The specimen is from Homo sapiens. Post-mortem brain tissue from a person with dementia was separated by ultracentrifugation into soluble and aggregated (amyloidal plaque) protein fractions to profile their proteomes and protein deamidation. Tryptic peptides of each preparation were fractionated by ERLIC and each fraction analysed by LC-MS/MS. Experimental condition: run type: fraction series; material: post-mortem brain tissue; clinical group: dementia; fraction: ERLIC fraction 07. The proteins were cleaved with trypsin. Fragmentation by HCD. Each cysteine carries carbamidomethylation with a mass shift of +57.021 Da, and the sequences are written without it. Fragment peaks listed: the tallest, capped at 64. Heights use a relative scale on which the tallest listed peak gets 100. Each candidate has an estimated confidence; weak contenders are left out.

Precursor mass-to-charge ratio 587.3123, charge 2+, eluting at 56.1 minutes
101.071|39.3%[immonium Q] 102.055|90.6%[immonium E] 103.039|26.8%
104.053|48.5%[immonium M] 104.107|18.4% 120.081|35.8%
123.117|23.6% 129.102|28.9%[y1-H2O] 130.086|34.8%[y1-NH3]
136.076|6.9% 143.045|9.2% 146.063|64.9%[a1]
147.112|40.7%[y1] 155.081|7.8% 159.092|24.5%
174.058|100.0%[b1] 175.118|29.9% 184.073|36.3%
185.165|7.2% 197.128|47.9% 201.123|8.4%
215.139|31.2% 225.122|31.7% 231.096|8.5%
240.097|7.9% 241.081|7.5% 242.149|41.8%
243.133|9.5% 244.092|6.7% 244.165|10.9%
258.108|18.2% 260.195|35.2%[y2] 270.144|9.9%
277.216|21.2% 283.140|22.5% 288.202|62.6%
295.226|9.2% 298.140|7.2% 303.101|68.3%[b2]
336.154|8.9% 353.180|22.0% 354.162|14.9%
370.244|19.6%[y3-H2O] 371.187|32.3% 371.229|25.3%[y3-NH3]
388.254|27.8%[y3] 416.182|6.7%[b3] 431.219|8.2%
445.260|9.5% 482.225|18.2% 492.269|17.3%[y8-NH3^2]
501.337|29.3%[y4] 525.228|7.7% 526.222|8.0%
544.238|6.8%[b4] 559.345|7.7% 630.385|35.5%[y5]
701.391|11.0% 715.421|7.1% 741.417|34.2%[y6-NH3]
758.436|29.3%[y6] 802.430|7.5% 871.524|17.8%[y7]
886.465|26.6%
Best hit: (+42.01)-MELQEIQLK (uncertain); else (+42.01)-MEIQEIQLK (uncertain)